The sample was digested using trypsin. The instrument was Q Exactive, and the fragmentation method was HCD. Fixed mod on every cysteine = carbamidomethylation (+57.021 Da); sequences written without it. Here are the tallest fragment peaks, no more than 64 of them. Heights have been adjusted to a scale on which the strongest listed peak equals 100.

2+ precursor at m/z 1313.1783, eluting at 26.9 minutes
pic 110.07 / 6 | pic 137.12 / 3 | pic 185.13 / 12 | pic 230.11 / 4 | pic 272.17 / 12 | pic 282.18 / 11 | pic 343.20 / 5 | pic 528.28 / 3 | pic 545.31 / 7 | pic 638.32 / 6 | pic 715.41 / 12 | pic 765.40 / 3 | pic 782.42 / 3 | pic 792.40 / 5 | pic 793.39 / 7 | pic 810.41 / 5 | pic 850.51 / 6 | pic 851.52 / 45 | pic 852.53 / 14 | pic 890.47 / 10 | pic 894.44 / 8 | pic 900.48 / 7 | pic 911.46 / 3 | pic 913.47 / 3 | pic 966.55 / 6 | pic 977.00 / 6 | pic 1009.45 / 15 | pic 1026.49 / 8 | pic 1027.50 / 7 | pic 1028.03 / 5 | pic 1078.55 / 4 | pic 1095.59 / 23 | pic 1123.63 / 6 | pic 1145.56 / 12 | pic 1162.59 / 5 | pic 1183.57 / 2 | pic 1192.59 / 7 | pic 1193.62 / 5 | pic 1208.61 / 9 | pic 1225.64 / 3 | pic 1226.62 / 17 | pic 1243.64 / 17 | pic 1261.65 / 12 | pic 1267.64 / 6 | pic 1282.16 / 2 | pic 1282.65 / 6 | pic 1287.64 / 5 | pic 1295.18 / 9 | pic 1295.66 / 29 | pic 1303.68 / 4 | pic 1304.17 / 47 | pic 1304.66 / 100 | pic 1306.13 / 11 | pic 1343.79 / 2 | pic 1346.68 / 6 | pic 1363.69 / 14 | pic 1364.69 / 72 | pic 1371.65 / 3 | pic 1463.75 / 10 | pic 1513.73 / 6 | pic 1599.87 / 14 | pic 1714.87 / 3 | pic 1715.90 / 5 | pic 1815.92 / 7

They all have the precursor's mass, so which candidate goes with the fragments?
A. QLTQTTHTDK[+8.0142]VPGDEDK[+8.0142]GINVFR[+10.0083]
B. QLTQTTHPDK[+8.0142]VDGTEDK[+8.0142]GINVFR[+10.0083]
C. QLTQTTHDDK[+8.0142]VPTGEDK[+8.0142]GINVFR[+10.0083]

(A)
The number of matched b and y ions is 20 for A, 11 for B and 12 for C.

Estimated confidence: very strong, 99%
Peak labels: 110.07 imm H, 185.13 y1, 230.11 internal TQ, 343.20 b3, 528.28 y4-NH3, 545.31 y4, 715.41 y6, 782.42 a7, 792.40 b7-H2O, 793.39 b7-NH3, 810.41 b7, 851.52 y7, 894.44 b8-NH3, 911.46 b8, 966.55 y8, 977.00 y17(2+), 1009.45 b9-NH3, 1026.49 b9, 1078.55 y9-NH3, 1095.59 y9, 1145.56 b10-NH3, 1162.59 b10, 1192.59 y21(2+), 1243.64 b11-H2O, 1261.65 b11, 1267.64 y11, 1304.17 precursor-H2O(2+), 1304.66 precursor-NH3(2+), 1346.68 y12-H2O, 1364.69 y12, 1463.75 y13, 1513.73 b14-NH3, 1599.87 y14, 1714.87 y15, 1815.92 y16